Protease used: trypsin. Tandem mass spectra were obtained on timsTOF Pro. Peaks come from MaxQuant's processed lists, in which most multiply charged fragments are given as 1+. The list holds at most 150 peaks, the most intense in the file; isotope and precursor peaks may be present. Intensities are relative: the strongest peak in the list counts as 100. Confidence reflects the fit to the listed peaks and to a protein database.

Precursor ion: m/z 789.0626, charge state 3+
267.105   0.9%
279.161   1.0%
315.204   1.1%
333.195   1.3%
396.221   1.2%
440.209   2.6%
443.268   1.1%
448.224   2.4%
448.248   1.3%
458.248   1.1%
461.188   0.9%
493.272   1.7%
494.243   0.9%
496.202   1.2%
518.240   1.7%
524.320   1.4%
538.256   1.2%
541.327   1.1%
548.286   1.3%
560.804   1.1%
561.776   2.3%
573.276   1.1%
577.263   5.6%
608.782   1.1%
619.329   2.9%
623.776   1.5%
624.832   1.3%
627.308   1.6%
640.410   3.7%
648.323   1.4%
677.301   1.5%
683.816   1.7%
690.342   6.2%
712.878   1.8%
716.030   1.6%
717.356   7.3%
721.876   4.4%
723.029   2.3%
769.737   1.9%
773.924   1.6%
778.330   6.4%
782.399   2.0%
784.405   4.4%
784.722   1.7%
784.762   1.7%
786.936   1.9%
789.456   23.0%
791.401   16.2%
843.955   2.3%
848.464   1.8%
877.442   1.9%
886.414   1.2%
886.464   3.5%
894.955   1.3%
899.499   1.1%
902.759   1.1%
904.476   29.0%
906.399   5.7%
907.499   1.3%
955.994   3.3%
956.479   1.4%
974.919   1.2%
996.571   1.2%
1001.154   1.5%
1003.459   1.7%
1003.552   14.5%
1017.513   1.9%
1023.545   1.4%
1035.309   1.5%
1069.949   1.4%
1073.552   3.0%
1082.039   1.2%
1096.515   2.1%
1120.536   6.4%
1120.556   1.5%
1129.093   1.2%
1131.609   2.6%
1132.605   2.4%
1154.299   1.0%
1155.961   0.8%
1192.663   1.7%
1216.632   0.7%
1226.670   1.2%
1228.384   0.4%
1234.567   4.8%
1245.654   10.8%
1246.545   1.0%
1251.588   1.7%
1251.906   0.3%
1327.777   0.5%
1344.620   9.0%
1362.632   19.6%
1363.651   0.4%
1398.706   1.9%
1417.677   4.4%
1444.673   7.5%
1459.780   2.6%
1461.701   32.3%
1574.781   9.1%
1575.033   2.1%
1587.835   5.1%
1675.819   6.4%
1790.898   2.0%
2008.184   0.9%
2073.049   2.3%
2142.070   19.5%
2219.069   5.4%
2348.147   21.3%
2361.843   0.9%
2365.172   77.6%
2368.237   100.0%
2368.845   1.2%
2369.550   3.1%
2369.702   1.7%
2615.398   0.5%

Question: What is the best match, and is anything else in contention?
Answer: EHPDAEVQK[+86.0368]NQVLTLEDWK (confidence 0.90)

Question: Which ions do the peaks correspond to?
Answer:
m/z 267.11: b2
m/z 333.20: y2
m/z 448.22: y3
m/z 461.19: b4-H2O
m/z 493.27: y8-H2O(2+)
m/z 577.26: y4
m/z 608.78: b10-H2O(2+)
m/z 690.34: y5
m/z 721.88: y11-NH3(2+)
m/z 778.33: b7
m/z 791.40: y6
m/z 843.96: y13(2+)
m/z 886.46: y7-H2O
m/z 894.96: b15(2+)
m/z 904.48: y7
m/z 906.40: b8
m/z 1003.55: y8
m/z 1120.54: b9
m/z 1131.61: y9
m/z 1132.61: y9 iso1
m/z 1234.57: b10
m/z 1245.65: y10
m/z 1344.62: b11-H2O
m/z 1362.63: b11
m/z 1444.67: b12-NH3
m/z 1459.78: y11
m/z 1461.70: b12
m/z 1574.78: b13
m/z 1587.84: y12
m/z 1675.82: b14
m/z 2219.07: b18
m/z 2365.17: precursor

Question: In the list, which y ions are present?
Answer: y2, y3, y4, y5, y6, y7, y8, y9, y10, y11, y12 and y13.